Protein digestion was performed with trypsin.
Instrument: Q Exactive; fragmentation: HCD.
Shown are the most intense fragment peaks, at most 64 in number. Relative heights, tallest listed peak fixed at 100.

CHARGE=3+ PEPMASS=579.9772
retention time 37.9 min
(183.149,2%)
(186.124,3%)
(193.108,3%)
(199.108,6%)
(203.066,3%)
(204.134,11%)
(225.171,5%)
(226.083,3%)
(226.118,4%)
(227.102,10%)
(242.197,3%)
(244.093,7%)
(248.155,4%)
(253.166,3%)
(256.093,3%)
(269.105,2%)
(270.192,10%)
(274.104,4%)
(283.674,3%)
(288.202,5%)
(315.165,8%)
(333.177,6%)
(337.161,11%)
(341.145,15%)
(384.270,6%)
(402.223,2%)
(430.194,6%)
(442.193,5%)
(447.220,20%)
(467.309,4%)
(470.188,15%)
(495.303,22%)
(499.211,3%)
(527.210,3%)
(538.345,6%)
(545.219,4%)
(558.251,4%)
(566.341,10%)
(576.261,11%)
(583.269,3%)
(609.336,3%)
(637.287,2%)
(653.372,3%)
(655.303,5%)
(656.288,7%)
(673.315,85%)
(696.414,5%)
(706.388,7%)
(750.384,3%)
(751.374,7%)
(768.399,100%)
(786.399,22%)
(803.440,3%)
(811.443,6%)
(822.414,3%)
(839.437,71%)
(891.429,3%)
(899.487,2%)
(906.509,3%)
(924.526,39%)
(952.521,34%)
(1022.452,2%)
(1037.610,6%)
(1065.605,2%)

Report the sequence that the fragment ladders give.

Charge 3+ and m/z 579.9772 put the neutral mass of the precursor at 1736.910 Da.

With water plus a proton (19.018) as the starting point, the y ladder from the C-terminus reads:
y2 204.134: +185.116 = a mass that would fit G + K
y3 333.177: +129.043 = E
y4 447.220: +114.043 = N
y5 576.261: +129.041 = E
y6 673.315: +97.054 = P
y7 786.399: +113.084 = L/I
y8 899.487: +113.088 = L/I
What remains between the final y ion and the whole peptide (MH+)? 838.43 = a gap, left open

b ladder as read from the N-terminus, with a proton (1.007) as the base:
b2 270.192: +269.185 = a mass that would fit L/I + R
b4 495.303: +225.111 = a mass that would fit P + Q
b5 566.341: +71.038 = A
b6 653.372: +87.031 = S
b7 768.399: +115.027 = D
b8 839.437: +71.038 = A
b9 952.521: +113.084 = L/I
b10 1065.605: +113.084 = L/I

Together the steps give (269.185 Da)(225.111 Da)ASDALLPENE(185.116 Da), with each open stretch written as its mass. Leu and Ile weigh the same, so both are written L.

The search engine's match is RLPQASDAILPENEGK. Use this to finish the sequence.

The gap of 269.185 is RL, calculated 269.185.
The gap of 225.111 is PQ, calculated 225.111.
The gap of 185.116 is GK, calculated 185.116.
Whole peptide: calculated 1736.906 Da, measured 1736.910.

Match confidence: 99%
Peak labels:
| m/z | ion |
|---|---|
| 204.134 | y2 |
| 333.177 | y3 |
| 447.220 | y4 |
| 576.261 | y5 |
| 673.315 | y6 |
| 337.161 | y6++ |
| 786.399 | y7 |
| 899.487 | y8 |
| 270.192 | b2 |
| 495.303 | b4 |
| 248.155 | b4++ |
| 566.341 | b5 |
| 283.674 | b5++ |
| 653.372 | b6 |
| 768.399 | b7 |
| 839.437 | b8 |
| 952.521 | b9 |
| 1065.605 | b10 |
| 186.124 | y2-H2O |
| 315.165 | y3-H2O |
| 430.194 | y4-NH3 |
| 558.251 | y5-H2O |
| 655.303 | y6-H2O |
| 656.288 | y6-NH3 |
| 253.166 | b2-NH3 |
| 750.384 | b7-H2O |
| 751.374 | b7-NH3 |
| 822.414 | b8-NH3 |
| 242.197 | a2 |
| 467.309 | a4 |
| 538.345 | a5 |
| 811.443 | a8 |
| 924.526 | a9 |
| 1037.610 | a10 |
| 199.108 | internal PE-CO |
| 203.066 | internal SD |
| 226.083 | internal EN-H2O |
| 226.118 | internal PQ |
| 227.102 | internal PE |
| 244.093 | internal EN |
| 256.093 | internal ASD-H2O |
| 274.104 | internal ASD |
| 341.145 | internal PEN |
| 470.188 | internal PENE |
| 499.211 | internal PQASD |
| 527.210 | internal PENEG |